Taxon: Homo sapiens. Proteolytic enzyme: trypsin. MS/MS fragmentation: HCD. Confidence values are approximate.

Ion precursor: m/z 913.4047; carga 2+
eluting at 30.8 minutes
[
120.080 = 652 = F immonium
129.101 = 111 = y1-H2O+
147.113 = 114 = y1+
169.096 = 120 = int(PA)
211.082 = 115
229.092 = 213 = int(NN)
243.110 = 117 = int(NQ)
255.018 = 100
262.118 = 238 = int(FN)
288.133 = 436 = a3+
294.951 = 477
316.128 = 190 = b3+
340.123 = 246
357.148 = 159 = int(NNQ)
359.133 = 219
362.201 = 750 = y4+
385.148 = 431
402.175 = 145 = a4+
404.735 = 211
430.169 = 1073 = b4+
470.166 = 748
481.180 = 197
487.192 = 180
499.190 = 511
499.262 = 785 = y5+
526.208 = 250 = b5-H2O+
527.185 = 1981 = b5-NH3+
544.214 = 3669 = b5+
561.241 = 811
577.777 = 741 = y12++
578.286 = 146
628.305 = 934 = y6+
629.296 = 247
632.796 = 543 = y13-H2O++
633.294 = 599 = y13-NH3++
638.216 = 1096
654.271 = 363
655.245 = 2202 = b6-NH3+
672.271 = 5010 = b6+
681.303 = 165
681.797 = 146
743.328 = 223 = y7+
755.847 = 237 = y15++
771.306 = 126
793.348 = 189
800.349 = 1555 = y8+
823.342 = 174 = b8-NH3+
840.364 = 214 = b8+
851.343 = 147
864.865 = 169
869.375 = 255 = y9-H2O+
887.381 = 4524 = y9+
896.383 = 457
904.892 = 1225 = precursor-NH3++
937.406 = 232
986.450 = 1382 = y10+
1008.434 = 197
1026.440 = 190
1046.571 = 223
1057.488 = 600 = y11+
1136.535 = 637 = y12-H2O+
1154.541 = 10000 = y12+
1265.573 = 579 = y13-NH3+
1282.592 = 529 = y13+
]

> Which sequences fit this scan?
[-17.0265]-QGFNNQPAVSGDEHGSAK [99%]

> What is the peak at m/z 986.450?
m/z 986.450 is identified as y10+, representing the last 10 residues (VSGDEHGSAK), charge 1+.